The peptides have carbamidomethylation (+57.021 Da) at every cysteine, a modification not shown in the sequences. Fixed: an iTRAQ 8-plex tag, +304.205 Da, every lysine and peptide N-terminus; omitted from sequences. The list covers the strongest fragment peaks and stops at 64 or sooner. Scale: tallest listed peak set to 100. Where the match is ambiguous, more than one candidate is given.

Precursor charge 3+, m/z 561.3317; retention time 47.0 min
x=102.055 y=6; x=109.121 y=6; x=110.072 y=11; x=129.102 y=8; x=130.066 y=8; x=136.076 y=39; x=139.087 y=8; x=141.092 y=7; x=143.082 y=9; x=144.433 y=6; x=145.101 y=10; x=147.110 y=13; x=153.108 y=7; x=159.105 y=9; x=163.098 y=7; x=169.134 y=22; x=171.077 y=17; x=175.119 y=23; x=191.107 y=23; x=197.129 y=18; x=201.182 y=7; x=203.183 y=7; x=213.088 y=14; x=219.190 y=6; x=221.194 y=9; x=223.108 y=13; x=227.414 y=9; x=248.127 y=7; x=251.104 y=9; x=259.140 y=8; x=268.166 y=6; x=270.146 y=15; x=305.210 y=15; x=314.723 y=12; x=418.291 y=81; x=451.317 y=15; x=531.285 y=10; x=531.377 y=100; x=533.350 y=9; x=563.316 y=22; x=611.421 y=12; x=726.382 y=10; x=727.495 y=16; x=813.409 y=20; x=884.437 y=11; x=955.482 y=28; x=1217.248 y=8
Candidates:
  ILPVAASYSTVTR (prob. 99%)
Chemical formula: C69[13C]7H128N19[15N]O22
Precursor error: +0.9 ppm
Intensity explained: 61%
Bond coverage: 8 of 12
Measured neutral mass: 1680.973 Da
Order taken from the database: P3-V4, S9-T12
Fragment matches:
mz,ion
136.076,imm Y
143.082,int. AA
169.134,int. PV-CO
175.119,y1
197.129,int. PV
223.108,int. SY-CO
251.104,int. SY
259.140,y2-NH3
268.166,int. PVA
305.210,tag ion
418.291,b1
531.377,b2
563.316,y5
726.382,y6
727.495,b4
813.409,y7
884.437,y8
955.482,y9

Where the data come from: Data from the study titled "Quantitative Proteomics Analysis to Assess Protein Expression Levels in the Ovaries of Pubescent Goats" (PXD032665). The sample comes from Capra hircus. Recorded for this sample: strain: Anhui white goat; material: ovary; itraq mix: prepubertal and pubertal ovaries. Proteolytic enzyme: trypsin. Spectra were acquired on Q Exactive HF.